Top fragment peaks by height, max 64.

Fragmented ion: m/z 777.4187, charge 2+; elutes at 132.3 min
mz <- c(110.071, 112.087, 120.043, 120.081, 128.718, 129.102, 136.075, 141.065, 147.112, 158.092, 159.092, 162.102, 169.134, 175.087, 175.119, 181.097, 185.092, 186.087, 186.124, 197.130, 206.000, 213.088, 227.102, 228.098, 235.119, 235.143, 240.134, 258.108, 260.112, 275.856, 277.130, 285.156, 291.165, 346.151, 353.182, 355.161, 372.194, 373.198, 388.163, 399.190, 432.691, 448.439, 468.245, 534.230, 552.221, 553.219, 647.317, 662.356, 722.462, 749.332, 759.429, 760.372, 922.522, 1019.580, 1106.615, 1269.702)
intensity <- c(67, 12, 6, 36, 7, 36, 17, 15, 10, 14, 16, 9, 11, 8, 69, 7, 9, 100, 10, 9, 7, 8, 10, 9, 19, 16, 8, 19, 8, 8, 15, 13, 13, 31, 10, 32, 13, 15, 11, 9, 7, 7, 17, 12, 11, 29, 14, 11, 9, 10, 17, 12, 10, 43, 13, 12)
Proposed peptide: ANVYSPVVSTFTLR [probable]
Mods: none
Elemental formula: C71H112N18O21
Mass error: -1.3 ppm
Matched intensity: 35%
Bond coverage: 6 of 13
Order not shown by the fragments: A1-N2, V7-L13
Marked peaks:
m/z 112.087: immonium R-NH3
m/z 120.081: immonium F
m/z 136.075: immonium Y
m/z 158.092: a2
m/z 175.119: y1
m/z 186.087: b2
m/z 285.156: b3
m/z 922.522: y8
m/z 1019.580: y9
m/z 1106.615: y10
m/z 1269.702: y11

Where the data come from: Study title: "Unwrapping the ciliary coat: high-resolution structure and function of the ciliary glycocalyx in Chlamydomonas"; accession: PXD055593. Species: Chlamydomonas reinhardtii. Experimental condition: strain: M32; genotype: wild type; material: isolated cilia. Protease for the digest: trypsin. Precursors were fragmented using HCD; instrument: Q Exactive HF.